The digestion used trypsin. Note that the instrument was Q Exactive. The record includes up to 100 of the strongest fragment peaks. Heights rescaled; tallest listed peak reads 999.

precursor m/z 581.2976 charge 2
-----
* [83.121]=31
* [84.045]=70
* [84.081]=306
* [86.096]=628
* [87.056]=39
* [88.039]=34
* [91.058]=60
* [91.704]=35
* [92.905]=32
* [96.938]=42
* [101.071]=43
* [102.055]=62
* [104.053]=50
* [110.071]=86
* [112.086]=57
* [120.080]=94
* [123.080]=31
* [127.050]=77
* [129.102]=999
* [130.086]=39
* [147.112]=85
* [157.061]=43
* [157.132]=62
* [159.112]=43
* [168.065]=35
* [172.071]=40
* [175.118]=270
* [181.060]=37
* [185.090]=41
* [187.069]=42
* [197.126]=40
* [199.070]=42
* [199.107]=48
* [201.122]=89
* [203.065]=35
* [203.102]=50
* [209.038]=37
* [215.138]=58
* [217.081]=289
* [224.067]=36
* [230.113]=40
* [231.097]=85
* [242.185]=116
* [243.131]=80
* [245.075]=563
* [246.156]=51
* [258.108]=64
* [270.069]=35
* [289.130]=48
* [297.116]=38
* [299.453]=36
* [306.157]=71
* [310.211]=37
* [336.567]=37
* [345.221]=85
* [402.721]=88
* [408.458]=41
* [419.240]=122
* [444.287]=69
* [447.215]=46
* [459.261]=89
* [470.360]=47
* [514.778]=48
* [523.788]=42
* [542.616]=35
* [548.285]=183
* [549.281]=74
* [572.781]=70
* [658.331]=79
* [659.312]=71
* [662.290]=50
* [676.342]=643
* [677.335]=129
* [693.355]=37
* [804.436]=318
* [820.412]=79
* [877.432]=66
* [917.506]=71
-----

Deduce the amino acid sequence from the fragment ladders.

Precursor neutral mass is 1160.581 Da (m/z 581.2976, charge state 2+).

y series, read from the C-terminus, starting from water plus a proton (19.018):
y1 175.118: +156.100 = R
y2 306.157: +131.039 = M
y3 419.240: +113.083 = L/I
y4 548.285: +129.045 = E
y5 676.342: +128.057 = Q
y6 804.436: +128.094 = K
y7 917.506: +113.070 = L/I
Last y ion to whole peptide (MH+): 244.08 = possibly D + E, or M(+15.99) + P (order not shown)

What the steps support is <244.08>LKQELMR; they leave the rest open. Any L could be I.

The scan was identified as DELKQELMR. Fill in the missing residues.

- DE: calculated 244.070, observed 244.08
Peptide mass: 1160.586 Da (calculated).

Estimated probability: 0.99
Peaks accounted for: y(1) = 175.118, y(2) = 306.157, y(3) = 419.240, y(4) = 548.285, y(5) = 676.342, y(6) = 804.436, y(6)²⁺ = 402.721, y(7) = 917.506, y(7)²⁺ = 459.261, y(8)²⁺ = 523.788, b(2) = 245.075, y(2)-NH3 = 289.130, y(5)-H2O = 658.331, y(5)-NH3 = 659.312, y(8)-H2O²⁺ = 514.778, a(1) = 88.039, a(2) = 217.081, p-NH3²⁺ = 572.781, int EL-CO = 215.138, int QE-CO = 230.113, int LK = 242.185, int EL = 243.131, int QE = 258.108, E-H2O immonium = 84.045, K-NH3 immonium = 84.081, L/I immonium = 86.096, Q immonium = 101.071, E immonium = 102.055, M immonium = 104.053, R-NH3 immonium = 112.086